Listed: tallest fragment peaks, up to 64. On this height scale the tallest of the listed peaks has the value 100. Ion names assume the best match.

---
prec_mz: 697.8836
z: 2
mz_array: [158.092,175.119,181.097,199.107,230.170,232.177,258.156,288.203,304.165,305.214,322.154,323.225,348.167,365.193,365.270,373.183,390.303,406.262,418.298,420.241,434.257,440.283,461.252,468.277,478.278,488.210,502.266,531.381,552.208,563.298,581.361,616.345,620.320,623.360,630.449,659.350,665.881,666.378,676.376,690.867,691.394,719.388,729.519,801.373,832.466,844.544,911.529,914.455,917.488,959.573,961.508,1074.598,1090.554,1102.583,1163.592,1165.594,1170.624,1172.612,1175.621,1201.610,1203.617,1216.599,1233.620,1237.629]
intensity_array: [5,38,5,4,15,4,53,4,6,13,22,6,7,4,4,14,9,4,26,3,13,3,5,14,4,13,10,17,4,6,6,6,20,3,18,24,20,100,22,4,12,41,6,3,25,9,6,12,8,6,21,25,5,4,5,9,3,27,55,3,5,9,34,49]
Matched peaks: 158.09 is y1-NH3, 175.12 is y1, 305.21 is intact tag, 348.17 is y2-NH3, 365.19 is y2, 406.26 is a1, 434.26 is b1, 461.25 is y3-NH3, 478.28 is y3, 502.27 is internal PTLW(+3.99), 563.30 is b2, 620.32 is b3, 659.35 is y5-NH3, 676.38 is y5, 691.39 is a4, 719.39 is b4, 832.47 is y7, 917.49 is b6, 961.51 is y8
Top hit: (+304.21)-EEGVPTLW(+3.99)R (0.90)
Elemental formula: C56[13C]7H100N14[15N]2O19
Theoretical neutral mass: 1393.7526 Da
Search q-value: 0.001
Protein: Mitochondrial 2-oxoglutarate/malate carrier protein (Slc25a11, Q9CR62)
Neutral mass: 1393.753 Da

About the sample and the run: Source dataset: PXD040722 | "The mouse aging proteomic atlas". The sample is from Mus musculus. The sample: strain: C57BL/6J; genotype: wild type; mixed in run: ages 6, 15, 24 and 30 months. Proteins were digested with trypsin. Acquisition instrument: Orbitrap Fusion Lumos.